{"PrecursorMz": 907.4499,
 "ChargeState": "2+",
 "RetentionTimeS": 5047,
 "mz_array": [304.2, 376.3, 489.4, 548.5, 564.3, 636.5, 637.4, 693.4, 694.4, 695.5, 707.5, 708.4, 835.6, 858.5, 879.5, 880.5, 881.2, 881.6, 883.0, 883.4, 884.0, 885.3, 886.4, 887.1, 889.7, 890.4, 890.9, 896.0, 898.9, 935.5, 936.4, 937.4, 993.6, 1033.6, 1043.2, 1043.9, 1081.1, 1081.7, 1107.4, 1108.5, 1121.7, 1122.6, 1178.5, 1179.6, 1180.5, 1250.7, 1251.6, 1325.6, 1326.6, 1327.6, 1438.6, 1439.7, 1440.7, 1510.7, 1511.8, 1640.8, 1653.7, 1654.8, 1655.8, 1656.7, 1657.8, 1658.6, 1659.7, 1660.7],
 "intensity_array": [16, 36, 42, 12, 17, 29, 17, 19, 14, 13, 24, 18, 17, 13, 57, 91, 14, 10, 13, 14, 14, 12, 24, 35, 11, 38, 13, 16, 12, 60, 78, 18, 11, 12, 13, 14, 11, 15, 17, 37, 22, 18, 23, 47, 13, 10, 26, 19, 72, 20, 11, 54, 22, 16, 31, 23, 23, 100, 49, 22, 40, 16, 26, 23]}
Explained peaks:
y2+	304.2
b1+	376.3
b2+	489.4
y4+	564.3
b3+	636.5
y5+	693.4
b4+	707.5
b6+	879.5
y7+	935.5
y9+	1107.4
b8+	1121.7
b8+ isotope	1122.6
y10+	1178.5
b9+	1250.7
y11+	1325.6
y12+	1438.6
b11+	1510.7
Best match: (+304.21)-ALFAGDIEEMEER (99%)
Modified residues: a TMTpro tag on the N-terminus; Chemical formula: C72[13C]7H125N17[15N]2O27S; Theoretical neutral mass: 1812.8889 Da; Share of listed intensity explained: 26%; Cleavages seen: 8 of 12; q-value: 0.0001; Protein match: Zinc phosphodiesterase ELAC protein 2 (ELAC2, Q9BQ52); Residues: 769-781; Organism: Homo sapiens

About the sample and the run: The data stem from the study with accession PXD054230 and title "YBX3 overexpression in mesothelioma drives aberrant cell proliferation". Source species: Homo sapiens. The sample: material: cultured cells; mixed conditions: mesothelioma patient-derived cell lines 7T, 8T, 13T and healthy primary control cells. The proteins were cleaved with trypsin. The mass spectrometer used was Orbitrap Fusion Lumos, with CID as the fragmentation method. Fragment tolerance: 0.5 m/z.